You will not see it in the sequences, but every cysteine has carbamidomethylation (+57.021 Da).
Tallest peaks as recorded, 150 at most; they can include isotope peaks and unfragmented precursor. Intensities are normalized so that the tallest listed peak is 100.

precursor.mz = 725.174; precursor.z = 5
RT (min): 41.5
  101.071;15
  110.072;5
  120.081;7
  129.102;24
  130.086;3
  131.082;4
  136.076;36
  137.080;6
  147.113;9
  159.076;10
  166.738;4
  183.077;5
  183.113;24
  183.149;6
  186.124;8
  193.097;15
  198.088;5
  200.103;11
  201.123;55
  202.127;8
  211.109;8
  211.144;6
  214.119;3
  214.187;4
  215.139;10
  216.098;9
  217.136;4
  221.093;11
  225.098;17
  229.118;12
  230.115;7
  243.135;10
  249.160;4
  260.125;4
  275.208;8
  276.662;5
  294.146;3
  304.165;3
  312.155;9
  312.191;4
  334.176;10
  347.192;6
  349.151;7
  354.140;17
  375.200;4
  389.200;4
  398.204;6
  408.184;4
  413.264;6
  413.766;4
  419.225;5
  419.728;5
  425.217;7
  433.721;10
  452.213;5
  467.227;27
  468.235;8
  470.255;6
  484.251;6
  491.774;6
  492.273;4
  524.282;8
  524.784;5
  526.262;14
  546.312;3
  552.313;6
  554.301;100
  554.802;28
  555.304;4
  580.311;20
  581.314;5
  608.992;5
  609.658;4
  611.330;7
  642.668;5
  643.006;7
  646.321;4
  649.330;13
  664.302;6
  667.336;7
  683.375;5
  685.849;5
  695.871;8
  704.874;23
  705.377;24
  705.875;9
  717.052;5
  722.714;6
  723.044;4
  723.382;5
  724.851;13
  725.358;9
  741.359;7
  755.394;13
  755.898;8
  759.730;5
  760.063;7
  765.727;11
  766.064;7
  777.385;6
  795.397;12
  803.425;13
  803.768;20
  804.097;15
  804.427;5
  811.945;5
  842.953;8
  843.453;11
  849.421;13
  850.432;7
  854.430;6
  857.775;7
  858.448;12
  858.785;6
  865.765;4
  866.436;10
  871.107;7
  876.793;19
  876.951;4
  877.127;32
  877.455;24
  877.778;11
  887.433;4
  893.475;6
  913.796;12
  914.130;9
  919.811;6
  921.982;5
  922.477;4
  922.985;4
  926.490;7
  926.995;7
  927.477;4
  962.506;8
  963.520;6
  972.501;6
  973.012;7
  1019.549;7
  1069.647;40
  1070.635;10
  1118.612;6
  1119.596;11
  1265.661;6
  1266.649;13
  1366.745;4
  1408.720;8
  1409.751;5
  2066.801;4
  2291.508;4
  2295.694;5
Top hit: SHELISQAQGYLEEGKTQITPLTDKIQEHAEK
Probability: 0.99
Other possibilities: none close
Modified residues: none; Chemical formula: C157H253N43O55; Monoisotopic mass: 3620.8322 Da; Intensity explained: 41%; Bonds covered: 22 of 31; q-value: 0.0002; Protein: Type-4 ice-structuring protein LS-12 (AFP4, B5XDA4); Location: 47-78; Species: Salmo salar; Observed mass: 3620.834 Da; Residues the ladder does not order: S1-H2, E14-K16, T17-Q18, P21-D24, Q27-E28, A30-E31
Labelled peaks: imm(Y) (136.076), y23(3+)+i (877.127), b4 (467.227), y12(2+)+i (705.377), y1-H2O (129.102), y23(3+)+2i (877.455), y12(2+) (704.874), b5 (580.311), y23(3+) (876.793), b3 (354.140), b2 (225.098), imm(Q) (101.071), b10(2+) (526.262), y21(3+) (803.425), b8-NH3 (849.421), b6-H2O (649.330), y13(2+) (755.394), b7 (795.397), y20(3+) (765.727), b8 (866.436), b6(2+) (334.176), b8(2+) (433.721), y12(2+)+2i (705.875), y1 (147.113), y13(2+)+i (755.898), y12 (1408.720), y12-H2O(2+) (695.871), b6 (667.336), y6 (741.359), y22(3+) (857.775), y16(2+)+i (926.995), int(QGY) (349.151), b8-NH3+i (850.432), b8-NH3(2+) (425.217), y16(2+) (926.490), y20(3+)+i (766.064), y3 (347.192), y12(3+) (470.255), y8(2+) (491.774), a5 (552.313), y4 (484.251), b7-H2O (777.385), y19(3+) (722.714), y7 (854.430), b7(2+) (398.204), imm(Y)+i (137.080), b5+i (581.314), y14(2+) (811.945), y19(3+)+2i (723.382), imm(H) (110.072), y19(3+)+i (723.044), y8(2+)+i (492.273), int(ITP) (312.191), b7-H2O(2+) (389.200), y1-NH3 (130.086)

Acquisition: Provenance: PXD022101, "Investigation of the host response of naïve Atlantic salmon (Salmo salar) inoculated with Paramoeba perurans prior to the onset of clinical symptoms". The specimen is from Salmo salar. Sample details: material: blood serum. Digestion enzyme: trypsin. Fragmentation by HCD; spectra measured on Q Exactive.